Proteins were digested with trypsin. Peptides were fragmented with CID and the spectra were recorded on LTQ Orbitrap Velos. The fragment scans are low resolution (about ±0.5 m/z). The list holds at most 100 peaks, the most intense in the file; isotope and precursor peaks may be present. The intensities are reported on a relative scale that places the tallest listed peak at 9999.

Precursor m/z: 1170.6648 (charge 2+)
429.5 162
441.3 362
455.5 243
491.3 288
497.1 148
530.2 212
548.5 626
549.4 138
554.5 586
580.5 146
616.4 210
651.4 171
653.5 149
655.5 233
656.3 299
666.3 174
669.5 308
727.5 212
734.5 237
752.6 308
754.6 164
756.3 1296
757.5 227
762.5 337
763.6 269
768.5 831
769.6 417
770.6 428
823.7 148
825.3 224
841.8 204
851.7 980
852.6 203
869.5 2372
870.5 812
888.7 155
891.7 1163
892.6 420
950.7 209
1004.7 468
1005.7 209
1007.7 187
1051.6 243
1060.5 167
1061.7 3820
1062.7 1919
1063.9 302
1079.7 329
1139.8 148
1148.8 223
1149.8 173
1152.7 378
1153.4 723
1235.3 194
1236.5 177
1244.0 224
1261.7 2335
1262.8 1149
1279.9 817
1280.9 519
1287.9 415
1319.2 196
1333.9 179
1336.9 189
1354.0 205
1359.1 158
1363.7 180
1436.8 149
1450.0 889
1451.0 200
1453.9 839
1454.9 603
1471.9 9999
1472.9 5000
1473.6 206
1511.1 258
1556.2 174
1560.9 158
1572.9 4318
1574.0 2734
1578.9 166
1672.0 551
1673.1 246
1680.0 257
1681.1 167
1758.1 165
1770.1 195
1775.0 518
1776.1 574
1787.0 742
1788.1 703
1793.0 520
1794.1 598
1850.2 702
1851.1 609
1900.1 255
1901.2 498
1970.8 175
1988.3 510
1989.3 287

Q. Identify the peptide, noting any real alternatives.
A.
- DVLLLDVTPLSLGIETLGGVSTK, 99%

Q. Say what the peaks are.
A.
  491.3 y5
  548.5 y6
  762.5 y8
  891.7 y9
  1004.7 y10
  1061.7 y11
  1261.7 y13
  1471.9 y15
  1572.9 y16
  1672.0 y17
  1787.0 y18
  1900.1 y19
  950.7 y19²⁺
  441.3 b4
  554.5 b5
  669.5 b6
  768.5 b7
  869.5 b8
  1079.7 b10
  1279.9 b12
  1336.9 b13
  1450.0 b14
  1578.9 b15
  1680.0 b16
  1793.0 b17
  1850.2 b18
  530.2 y6-H2O
  1453.9 y15-H2O
  851.7 b8-H2O
  1148.8 b11-H2O
  1775.0 b17-H2O
  1988.3 b20-H2O
  1051.6 a10
  549.4 y6 isotope
  769.6 b7 isotope
  852.6 b8-H2O isotope
  870.5 b8 isotope
  892.6 y9 isotope
  1005.7 y10 isotope
  1062.7 y11 isotope
  1149.8 b11-H2O isotope
  1262.8 y13 isotope
  1280.9 b12 isotope
  1451.0 b14 isotope
  1472.9 y15 isotope
  1574.0 y16 isotope
  1673.1 y17 isotope
  1681.1 b16 isotope
  1776.1 b17-H2O isotope
  1788.1 y18 isotope
  1794.1 b17 isotope
  1851.1 b18 isotope
  1989.3 b20-H2O isotope

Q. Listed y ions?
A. y5, y6, y8, y9, y10, y11, y13, y15, y16, y17, y18 and y19.

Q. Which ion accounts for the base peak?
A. The m/z 1471.9 peak is y15, meaning the last 15 residues (PLSLGIETLGGVSTK), charge 1+.

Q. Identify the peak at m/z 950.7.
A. The identity of the m/z 950.7 peak is y19²⁺: the last 19 residues (LDVTPLSLGIETLGGVSTK), charge 2+.

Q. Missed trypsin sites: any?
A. Missed sites: 0.